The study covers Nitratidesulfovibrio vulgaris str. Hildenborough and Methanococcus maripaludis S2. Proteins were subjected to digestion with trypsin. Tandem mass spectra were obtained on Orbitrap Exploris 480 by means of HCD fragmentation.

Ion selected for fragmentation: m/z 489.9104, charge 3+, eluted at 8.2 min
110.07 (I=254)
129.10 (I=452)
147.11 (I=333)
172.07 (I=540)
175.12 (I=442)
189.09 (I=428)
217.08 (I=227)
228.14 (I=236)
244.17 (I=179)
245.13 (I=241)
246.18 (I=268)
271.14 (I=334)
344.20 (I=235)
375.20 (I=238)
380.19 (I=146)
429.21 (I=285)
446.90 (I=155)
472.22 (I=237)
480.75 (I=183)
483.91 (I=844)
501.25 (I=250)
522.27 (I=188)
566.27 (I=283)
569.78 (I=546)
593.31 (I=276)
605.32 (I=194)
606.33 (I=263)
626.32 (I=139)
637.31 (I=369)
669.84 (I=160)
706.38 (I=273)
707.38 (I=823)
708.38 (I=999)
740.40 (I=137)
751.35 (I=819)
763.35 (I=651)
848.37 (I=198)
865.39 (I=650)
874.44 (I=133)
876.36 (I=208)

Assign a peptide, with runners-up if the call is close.
ESIHRHDAFAER
Conf.: almost certain, 99%

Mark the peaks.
{"175.12": "y1", "375.20": "y3", "522.27": "y4", "593.31": "y5", "501.25": "y8(2+)", "569.78": "y9(2+)", "380.19": "y9(3+)", "626.32": "y10(2+)", "669.84": "y11(2+)", "446.90": "y11(3+)", "217.08": "b2", "605.32": "b5-H2O", "429.21": "b7-H2O(2+)", "189.09": "a2", "483.91": "prec-H2O(3+)", "110.07": "Imm-H"}